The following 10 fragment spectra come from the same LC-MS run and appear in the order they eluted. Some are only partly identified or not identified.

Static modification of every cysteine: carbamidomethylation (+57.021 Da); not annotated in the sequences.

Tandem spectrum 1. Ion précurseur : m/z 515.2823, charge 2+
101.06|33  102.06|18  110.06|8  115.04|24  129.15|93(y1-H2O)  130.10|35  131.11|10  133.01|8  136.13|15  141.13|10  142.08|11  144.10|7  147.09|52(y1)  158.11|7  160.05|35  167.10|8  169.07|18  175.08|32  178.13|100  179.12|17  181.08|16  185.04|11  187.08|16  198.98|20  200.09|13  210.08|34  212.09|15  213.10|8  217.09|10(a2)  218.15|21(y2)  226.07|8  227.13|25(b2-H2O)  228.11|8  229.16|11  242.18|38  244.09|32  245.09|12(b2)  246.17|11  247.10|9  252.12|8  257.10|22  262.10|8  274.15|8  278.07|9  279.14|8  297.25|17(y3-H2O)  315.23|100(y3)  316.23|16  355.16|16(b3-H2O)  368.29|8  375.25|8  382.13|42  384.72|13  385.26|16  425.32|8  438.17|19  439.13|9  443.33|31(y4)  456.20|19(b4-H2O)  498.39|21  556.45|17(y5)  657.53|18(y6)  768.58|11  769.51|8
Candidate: EDQTLKPAK
Est. probability: 99%
Calculated mass: 1028.5502 Da | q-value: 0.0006 | Order not shown by the fragments: E1-D2

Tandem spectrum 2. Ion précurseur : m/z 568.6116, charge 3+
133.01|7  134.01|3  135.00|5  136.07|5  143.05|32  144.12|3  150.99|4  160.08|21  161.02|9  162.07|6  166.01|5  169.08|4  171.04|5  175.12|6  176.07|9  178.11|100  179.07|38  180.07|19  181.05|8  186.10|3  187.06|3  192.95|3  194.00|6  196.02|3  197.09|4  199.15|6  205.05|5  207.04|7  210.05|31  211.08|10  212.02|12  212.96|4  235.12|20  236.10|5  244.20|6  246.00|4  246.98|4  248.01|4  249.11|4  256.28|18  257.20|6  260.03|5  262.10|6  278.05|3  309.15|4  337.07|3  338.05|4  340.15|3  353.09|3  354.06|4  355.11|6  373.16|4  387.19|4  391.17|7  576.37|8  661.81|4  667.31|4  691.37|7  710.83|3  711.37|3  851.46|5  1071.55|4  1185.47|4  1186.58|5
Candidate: unidentified

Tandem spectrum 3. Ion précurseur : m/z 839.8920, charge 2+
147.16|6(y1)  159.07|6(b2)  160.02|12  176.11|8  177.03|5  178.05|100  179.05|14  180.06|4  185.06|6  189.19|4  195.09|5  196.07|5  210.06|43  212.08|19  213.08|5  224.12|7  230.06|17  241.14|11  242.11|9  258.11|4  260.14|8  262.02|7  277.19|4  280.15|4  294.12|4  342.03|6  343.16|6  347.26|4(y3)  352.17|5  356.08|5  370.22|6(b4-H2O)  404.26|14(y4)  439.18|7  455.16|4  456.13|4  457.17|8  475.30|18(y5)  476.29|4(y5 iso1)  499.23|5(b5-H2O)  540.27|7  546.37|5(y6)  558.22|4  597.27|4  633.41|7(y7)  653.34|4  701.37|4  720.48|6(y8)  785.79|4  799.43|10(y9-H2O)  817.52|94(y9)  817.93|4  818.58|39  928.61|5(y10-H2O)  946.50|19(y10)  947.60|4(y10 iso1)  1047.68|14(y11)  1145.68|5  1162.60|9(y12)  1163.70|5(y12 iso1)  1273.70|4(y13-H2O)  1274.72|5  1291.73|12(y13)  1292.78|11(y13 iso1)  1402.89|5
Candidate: GTTQEDTEPSSAAGSLK
Est. probability: 99%
Calculated mass: 1677.7693 Da | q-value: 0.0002 | Order not shown by the fragments: G1-T2, T3-Q4, S15-L16

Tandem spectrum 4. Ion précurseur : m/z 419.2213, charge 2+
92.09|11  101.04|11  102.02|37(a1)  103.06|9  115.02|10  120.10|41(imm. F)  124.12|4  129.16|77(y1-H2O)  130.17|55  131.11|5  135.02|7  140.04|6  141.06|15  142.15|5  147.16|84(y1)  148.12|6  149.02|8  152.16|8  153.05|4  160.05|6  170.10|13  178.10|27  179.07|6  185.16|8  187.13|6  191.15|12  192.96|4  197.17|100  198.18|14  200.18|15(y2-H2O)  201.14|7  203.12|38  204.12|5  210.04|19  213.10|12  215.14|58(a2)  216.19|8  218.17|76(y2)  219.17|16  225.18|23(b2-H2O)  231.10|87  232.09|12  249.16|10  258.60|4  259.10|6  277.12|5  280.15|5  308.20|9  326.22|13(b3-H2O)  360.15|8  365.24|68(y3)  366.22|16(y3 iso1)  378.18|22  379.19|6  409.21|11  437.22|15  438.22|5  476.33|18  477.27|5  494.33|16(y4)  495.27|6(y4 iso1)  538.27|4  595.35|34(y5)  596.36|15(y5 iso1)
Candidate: ELTEFAK
Est. probability: 95%
Calculated mass: 836.4280 Da | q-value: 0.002 | Order not shown by the fragments: E1-L2

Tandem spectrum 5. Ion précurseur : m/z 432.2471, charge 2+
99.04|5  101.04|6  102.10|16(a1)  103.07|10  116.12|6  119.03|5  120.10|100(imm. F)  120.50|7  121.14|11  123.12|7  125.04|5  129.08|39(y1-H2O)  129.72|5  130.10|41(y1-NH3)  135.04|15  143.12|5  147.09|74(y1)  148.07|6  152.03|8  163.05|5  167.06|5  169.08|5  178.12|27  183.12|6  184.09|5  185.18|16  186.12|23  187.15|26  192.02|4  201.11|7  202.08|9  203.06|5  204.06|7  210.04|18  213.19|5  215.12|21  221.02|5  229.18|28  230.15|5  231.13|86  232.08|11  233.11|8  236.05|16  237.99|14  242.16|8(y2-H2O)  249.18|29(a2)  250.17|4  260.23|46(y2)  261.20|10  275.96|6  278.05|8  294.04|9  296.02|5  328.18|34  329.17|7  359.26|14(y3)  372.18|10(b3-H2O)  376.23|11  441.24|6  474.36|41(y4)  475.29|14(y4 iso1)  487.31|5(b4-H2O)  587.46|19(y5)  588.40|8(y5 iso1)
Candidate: EFLDVIK
Est. probability: 85%
Not ruled out: another sequence or form (confidence 15%)
Calculated mass: 862.4800 Da | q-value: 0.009 | Order not shown by the fragments: E1-F2

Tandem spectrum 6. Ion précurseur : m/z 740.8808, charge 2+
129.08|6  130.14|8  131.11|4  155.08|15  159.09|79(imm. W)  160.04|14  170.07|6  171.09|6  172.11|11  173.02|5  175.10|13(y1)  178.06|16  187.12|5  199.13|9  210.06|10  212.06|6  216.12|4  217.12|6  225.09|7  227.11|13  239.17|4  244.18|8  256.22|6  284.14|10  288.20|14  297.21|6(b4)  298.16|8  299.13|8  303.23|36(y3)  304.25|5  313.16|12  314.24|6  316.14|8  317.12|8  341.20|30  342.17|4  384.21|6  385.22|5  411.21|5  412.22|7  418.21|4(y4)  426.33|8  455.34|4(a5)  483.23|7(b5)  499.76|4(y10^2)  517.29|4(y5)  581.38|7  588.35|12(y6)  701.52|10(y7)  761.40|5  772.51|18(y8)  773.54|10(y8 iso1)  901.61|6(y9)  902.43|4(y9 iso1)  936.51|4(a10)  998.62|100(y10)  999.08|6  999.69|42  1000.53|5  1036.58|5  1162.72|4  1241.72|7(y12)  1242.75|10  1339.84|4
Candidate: AAPGWPEALAVDGAR
Est. probability: 99%
Calculated mass: 1479.7470 Da | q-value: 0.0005 | Order not shown by the fragments: A1-P3, G13-A14

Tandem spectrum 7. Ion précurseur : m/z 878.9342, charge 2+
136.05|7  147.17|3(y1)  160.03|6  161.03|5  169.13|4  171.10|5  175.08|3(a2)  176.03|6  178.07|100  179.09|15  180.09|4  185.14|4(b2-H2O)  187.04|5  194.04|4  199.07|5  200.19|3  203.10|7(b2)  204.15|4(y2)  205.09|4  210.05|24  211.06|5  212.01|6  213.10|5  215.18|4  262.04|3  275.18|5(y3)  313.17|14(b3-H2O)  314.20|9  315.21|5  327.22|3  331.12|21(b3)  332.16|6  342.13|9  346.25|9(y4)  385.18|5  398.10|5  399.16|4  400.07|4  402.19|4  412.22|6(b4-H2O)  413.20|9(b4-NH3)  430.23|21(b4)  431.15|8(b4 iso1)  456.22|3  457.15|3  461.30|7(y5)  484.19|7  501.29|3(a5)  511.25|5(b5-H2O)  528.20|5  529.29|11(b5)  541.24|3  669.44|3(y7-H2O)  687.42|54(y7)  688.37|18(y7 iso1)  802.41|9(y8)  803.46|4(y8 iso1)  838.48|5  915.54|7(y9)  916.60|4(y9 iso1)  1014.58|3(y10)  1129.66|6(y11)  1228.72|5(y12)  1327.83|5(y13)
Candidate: DSQVVVDVLDPEDAAGK
Est. probability: 99%
Calculated mass: 1755.8527 Da | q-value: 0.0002 | Order not shown by the fragments: D1-S2, P11-E12

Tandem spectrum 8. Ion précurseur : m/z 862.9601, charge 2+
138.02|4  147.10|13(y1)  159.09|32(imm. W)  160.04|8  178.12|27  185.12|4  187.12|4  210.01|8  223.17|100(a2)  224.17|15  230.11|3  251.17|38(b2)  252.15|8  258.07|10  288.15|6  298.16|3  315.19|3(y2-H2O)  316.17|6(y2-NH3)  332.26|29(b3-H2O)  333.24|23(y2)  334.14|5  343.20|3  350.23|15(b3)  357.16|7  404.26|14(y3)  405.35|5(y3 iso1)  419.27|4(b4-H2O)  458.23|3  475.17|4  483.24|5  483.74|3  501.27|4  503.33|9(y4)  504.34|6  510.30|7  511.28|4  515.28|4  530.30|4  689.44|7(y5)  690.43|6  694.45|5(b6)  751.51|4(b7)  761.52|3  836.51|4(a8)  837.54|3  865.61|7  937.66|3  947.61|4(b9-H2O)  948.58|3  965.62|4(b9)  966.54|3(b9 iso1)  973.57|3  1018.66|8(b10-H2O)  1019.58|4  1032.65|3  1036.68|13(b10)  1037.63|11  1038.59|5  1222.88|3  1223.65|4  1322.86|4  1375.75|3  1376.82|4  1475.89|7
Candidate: HIVSEQGITAWVAWK
Est. probability: 99%
Calculated mass: 1723.9046 Da | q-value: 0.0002 | Order not shown by the fragments: H1-I2, S4-Q6, I8-T9

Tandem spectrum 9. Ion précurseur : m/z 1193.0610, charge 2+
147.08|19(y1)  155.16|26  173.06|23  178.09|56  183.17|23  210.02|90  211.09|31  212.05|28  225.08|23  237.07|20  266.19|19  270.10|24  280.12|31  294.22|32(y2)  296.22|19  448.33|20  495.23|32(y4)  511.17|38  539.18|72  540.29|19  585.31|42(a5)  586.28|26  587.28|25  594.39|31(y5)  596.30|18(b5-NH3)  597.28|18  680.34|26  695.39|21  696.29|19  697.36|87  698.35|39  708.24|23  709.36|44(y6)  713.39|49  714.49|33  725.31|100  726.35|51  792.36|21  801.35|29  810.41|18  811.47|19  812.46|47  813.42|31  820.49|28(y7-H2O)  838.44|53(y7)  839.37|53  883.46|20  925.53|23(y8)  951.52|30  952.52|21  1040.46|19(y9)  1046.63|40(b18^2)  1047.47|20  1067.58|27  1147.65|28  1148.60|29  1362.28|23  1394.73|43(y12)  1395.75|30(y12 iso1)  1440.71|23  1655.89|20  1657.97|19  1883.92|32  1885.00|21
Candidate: WEPLSIHQPAWDSEDVSNFK
Est. probability: 99%
Calculated mass: 2384.1073 Da | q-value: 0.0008 | Order not shown by the fragments: W1-Q8, P9-W11, S17-N18

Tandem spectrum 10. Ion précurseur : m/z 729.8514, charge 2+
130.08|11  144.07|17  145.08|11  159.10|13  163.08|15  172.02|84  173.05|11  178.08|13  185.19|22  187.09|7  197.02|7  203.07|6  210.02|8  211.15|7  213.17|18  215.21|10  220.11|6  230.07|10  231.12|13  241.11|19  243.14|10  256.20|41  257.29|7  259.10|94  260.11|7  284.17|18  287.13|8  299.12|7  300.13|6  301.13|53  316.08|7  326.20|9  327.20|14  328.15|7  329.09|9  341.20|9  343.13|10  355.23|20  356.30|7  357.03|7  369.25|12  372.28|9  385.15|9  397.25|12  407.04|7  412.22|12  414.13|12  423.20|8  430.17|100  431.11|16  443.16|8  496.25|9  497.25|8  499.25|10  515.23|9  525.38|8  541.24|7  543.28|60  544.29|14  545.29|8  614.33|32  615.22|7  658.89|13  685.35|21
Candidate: none found

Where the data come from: The digestion used trypsin. The experiment used HCD for fragmentation. MS2 resolution: low (0.5 m/z tolerance).